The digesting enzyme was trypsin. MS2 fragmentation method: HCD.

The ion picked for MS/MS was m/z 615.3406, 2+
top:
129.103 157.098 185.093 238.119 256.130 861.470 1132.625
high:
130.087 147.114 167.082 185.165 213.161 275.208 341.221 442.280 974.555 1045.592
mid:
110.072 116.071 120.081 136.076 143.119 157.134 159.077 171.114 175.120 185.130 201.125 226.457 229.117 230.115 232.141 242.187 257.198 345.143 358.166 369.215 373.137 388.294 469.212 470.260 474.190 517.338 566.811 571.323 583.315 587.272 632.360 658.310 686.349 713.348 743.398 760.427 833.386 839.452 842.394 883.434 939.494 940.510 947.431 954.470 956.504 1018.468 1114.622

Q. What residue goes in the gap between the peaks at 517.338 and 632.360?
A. The observed gap, 115.022, agrees with the residue mass of aspartate (D), 115.027.

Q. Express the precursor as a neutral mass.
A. The neutral mass is 1228.667 Da, from (m/z − 1.00728) × 2.

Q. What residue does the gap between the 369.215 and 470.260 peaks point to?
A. The observed gap, 101.045, agrees with the residue mass of threonine (T), 101.048.

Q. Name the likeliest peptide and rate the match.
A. PSALTQDELKK
Estimated probability: 99%

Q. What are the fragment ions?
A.
ion	m/z
y1-H2O	129.103
y1-NH3	130.087
y1	147.114
a2	157.098
int. AL-CO	157.134
int. SA	159.077
b2-H2O	167.082
b2	185.093
int. AL	185.130
int. TQ	230.115
b3-H2O	238.119
int. LK	242.187
b3	256.130
y2-H2O	257.198
y2	275.208
a4	341.221
int. TQD	345.143
b4	369.215
int. QDE	373.137
y3	388.294
b5	470.260
y4	517.338
y10++	566.811
y5	632.360
b7	713.348
y6-NH3	743.398
y6	760.427
b8	842.394
y7	861.470
y8	974.555
y9	1045.592
y10-H2O	1114.622
y10	1132.625

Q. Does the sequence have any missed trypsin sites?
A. Uncut after K10; total 1.

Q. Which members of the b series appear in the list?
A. b2, b3, b4, b5, b7 and b8.